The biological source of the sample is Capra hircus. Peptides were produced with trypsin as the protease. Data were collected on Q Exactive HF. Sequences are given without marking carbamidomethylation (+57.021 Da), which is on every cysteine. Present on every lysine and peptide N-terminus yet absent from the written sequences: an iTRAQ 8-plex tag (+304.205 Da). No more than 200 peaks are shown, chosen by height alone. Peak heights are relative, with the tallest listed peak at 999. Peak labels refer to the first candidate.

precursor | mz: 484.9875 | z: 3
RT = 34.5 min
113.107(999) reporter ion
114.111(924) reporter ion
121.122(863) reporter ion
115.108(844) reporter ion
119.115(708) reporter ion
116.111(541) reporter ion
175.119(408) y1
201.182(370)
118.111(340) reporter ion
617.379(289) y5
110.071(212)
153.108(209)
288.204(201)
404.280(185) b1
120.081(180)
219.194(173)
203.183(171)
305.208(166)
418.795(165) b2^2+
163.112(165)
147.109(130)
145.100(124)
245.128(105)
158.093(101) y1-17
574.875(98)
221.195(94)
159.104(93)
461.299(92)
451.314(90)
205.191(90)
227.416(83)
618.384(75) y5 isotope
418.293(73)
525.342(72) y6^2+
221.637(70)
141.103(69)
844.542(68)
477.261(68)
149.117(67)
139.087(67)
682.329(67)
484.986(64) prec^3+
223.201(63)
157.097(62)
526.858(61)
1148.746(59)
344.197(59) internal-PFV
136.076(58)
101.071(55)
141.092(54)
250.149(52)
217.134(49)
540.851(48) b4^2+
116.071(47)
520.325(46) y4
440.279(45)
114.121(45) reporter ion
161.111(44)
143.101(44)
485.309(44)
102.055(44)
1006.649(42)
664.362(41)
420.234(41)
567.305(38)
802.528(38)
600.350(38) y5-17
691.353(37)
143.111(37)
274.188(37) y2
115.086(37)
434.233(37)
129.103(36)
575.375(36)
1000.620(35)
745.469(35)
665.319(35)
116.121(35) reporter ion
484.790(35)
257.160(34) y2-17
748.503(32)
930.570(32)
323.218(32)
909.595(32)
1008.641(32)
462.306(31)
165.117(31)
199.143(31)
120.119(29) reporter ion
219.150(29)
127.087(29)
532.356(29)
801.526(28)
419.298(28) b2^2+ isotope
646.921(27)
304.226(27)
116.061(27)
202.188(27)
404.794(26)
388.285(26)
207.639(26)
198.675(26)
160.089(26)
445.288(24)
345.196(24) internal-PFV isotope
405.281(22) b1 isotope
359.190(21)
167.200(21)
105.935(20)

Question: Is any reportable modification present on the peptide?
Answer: No modification to report.

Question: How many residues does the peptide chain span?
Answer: 7 amino acid residues.

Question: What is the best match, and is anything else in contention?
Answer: VKPFVVR (almost certain)

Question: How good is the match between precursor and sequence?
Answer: The computed m/z is 484.9885; the error is therefore -2.1 ppm.

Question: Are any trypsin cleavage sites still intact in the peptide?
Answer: Missed cleavages: none.

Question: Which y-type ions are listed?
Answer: y1, y2, y4, y5 and y6.

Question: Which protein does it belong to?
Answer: Hypoxia up-regulated protein 1 (A0A8C2R972), residues 483 to 489 (other genes whose proteins hold it: 6).